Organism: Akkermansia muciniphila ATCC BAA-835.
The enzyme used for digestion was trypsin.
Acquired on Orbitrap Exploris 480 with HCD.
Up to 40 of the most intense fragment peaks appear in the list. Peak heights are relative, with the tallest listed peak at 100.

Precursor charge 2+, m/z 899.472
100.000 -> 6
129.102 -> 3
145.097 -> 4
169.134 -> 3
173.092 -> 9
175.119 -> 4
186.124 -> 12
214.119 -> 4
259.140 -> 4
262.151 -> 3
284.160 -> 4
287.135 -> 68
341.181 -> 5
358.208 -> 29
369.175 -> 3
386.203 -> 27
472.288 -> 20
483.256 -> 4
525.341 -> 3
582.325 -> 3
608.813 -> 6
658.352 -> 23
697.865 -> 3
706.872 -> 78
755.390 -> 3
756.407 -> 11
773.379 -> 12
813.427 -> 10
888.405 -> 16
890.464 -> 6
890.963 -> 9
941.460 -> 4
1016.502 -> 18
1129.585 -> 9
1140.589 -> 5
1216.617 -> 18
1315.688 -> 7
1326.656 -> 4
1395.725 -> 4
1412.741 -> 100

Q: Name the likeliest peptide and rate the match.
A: TANVPVSLKDDGEPISR 0.99

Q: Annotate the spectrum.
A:
* 175.12 = y1
* 262.15 = y2
* 472.29 = y4
* 658.35 = y6
* 773.38 = y7
* 888.41 = y8
* 1016.50 = y9
* 1129.59 = y10
* 1216.62 = y11
* 608.81 = y11^2
* 1315.69 = y12
* 1412.74 = y13
* 706.87 = y13^2
* 756.41 = y14^2
* 813.43 = y15^2
* 173.09 = b2
* 287.14 = b3
* 386.20 = b4
* 483.26 = b5
* 582.33 = b6
* 1140.59 = b11
* 1326.66 = b13
* 358.21 = y3-NH3
* 697.87 = y13-H2O^2
* 369.18 = b4-NH3
* 145.10 = a2
* 259.14 = a3
* 890.46 = p-H2O^2
* 890.96 = p-NH3^2
* 186.12 = internal-NV-CO
* 214.12 = internal-NV
* 284.16 = internal-PVS
* 525.34 = internal-PVSLK

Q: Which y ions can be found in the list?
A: y1, y2, y4, y6, y7, y8, y9, y10, y11, y12, y13, y14 and y15.

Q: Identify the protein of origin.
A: PDZ domain-containing protein (Amuc_0119, B2ULS0), residues 86 to 102.

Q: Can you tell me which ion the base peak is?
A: Peak m/z 1412.741 -> y13: the last 13 residues (PVSLKDDGEPISR), charge 1+.